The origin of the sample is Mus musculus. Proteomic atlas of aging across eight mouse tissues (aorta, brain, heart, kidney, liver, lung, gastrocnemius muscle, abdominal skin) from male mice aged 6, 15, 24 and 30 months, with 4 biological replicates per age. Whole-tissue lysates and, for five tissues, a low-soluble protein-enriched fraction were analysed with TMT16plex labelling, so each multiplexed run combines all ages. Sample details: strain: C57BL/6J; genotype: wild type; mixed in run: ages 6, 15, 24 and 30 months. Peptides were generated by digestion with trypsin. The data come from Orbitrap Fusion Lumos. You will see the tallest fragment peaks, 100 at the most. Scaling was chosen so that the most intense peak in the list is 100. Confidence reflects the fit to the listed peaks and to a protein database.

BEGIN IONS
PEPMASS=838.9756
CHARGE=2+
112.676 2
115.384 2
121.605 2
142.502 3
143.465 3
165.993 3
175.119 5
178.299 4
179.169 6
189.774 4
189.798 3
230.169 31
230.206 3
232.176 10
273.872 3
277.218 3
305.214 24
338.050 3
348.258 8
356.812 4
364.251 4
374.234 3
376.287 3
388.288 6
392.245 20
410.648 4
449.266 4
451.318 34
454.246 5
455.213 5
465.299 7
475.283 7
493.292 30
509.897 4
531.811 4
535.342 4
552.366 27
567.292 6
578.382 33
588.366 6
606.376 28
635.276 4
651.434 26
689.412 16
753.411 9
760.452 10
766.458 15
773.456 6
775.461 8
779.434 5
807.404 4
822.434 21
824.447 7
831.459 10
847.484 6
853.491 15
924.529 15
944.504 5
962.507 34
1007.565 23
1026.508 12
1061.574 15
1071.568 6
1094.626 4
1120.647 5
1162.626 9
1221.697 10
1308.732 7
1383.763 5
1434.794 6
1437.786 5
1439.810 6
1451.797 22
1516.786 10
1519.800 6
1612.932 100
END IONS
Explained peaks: y(1) = 451.318, y(2) = 552.366, y(3) = 651.434, y(4) = 766.458, y(5) = 853.491, y(6) = 924.529, y(7) = 1071.568, b(1) = 392.245, b(2) = 493.292, b(3) = 606.376, b(4) = 753.411, b(5) = 824.447, b(7) = 1026.508, y(2)-NH3 = 535.342, y(7)-CH4SO = 1007.565, y(8)-CH4SO = 1120.647, y(9)-CH4SO = 1221.697, b(2)-H2O = 475.283, b(3)-H2O = 588.366, b(4)-CH4SO = 689.412, b(5)-CH4SO = 760.452, b(6)-CH4SO = 847.484, b(7)-CH4SO = 962.507, b(8)-CH4SO = 1061.574, b(9)-CH4SO = 1162.626, a(1) = 364.251, a(2) = 465.299, a(3) = 578.382, intact tag = 305.214
Matches:
1. (+304.21)-STIM(+15.99)ASDVTK(+304.21) [very strong, 99%]
Modifications: a TMTpro tag on the N-terminus, oxidation on M4 and a TMTpro tag on K10
Theoretical neutral mass: 1675.9312 Da
Bonds covered: 9 of 9
Protein: E3 ubiquitin-protein ligase RNF213 (Rnf213, E9Q555)
Protein positions: 3407-3416
Precursor neutral mass: 1675.937 Da
Residues the ladder does not order: none